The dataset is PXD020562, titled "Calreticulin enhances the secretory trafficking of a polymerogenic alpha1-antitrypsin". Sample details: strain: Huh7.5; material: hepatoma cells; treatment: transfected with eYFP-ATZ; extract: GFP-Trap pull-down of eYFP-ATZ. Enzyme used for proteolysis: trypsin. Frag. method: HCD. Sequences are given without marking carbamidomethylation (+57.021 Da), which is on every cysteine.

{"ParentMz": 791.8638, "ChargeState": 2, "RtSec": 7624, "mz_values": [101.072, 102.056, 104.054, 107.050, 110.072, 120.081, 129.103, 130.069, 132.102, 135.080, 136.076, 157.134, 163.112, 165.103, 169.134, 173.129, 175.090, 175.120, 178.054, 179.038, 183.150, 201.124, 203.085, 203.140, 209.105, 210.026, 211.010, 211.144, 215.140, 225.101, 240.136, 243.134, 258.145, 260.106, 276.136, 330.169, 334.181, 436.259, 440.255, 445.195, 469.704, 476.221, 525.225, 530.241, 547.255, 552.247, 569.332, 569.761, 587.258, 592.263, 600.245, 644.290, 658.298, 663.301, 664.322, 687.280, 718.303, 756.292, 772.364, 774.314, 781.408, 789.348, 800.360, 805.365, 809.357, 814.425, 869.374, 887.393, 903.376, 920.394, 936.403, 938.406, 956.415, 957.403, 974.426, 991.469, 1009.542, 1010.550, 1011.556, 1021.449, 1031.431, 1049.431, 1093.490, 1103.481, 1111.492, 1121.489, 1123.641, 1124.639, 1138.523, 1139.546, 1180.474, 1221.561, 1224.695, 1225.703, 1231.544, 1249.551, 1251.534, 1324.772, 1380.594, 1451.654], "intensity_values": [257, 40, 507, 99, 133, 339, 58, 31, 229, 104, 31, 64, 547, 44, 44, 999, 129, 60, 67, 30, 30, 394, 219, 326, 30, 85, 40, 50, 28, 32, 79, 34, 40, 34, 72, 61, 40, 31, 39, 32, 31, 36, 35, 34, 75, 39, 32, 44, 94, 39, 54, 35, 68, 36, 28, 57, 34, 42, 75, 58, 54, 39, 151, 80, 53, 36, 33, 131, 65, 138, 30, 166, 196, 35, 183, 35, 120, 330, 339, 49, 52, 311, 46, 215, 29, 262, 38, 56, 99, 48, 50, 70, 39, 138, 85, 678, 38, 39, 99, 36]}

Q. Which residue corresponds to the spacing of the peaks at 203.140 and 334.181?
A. The separation is 131.041, consistent with methionine (M) at residue mass 131.040.

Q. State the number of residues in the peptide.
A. Residues: 14.

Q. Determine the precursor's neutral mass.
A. 1581.713 Da, obtained as 2 × (m/z − 1.00728).

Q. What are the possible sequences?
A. SIEDFAHSSFQMAL, 99%

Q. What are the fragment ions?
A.
101.072 immonium Q
102.056 immonium E
104.054 immonium M
110.072 immonium H
120.081 immonium F
132.102 y1
173.129 a2
175.090 internal-MA-CO
201.124 b2
203.085 internal-MA
203.140 y2
209.105 internal-AH
215.140 internal-IE-CO
225.101 internal-HS
243.134 internal-IE
260.106 internal-QM
276.136 internal-FQ
330.169 b3
334.181 y3
445.195 b4
552.247 b10-H2O 2+
592.263 b5
663.301 b6
772.364 a7
800.360 b7
869.374 b8-H2O
887.393 b8
956.415 b9-H2O
974.426 b9
991.469 y9
1103.481 b10-H2O
1121.489 b10
1221.561 a11
1231.544 b11-H2O
1249.551 b11
1380.594 b12

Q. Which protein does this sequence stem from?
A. Isocitrate dehydrogenase [NADP] cytoplasmic (IDH1, O75874), residues 188 to 201.